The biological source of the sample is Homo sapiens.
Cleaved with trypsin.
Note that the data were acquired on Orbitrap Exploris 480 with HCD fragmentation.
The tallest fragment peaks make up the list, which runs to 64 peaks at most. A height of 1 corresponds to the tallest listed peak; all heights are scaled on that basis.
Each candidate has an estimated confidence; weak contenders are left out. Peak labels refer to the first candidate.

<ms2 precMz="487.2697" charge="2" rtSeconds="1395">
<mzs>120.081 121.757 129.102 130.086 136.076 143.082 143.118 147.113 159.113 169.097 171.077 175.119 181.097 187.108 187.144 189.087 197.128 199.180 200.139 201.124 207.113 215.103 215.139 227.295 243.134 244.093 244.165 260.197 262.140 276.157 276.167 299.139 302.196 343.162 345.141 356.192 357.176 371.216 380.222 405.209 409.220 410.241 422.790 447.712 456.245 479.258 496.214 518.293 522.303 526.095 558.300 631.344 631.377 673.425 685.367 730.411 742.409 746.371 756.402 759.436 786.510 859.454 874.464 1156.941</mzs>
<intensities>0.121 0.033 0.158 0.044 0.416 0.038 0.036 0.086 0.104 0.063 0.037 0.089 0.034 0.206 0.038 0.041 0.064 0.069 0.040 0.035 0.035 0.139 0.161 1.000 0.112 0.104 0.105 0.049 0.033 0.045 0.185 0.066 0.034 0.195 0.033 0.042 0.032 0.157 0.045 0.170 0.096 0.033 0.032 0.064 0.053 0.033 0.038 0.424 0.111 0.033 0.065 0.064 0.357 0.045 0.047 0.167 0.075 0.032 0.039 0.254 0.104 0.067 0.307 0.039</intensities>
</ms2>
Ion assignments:
* 175.119 = y1
* 276.167 = y2
* 405.209 = y3
* 518.293 = y4
* 631.377 = y5
* 759.436 = y6
* 380.222 = y6^2
* 874.464 = y7
* 215.103 = b2
* 343.162 = b3
* 456.245 = b4
* 742.409 = y6-17
* 371.216 = y6-18^2
* 187.108 = a2
* 357.176 = internal DQI
Plausible peptides:
* VDQILETR 99%
Molecular formula: C41H72N12O15
Calculated mass: 972.5240 Da
Explained intensity: 38%
Bonds covered: 7 of 7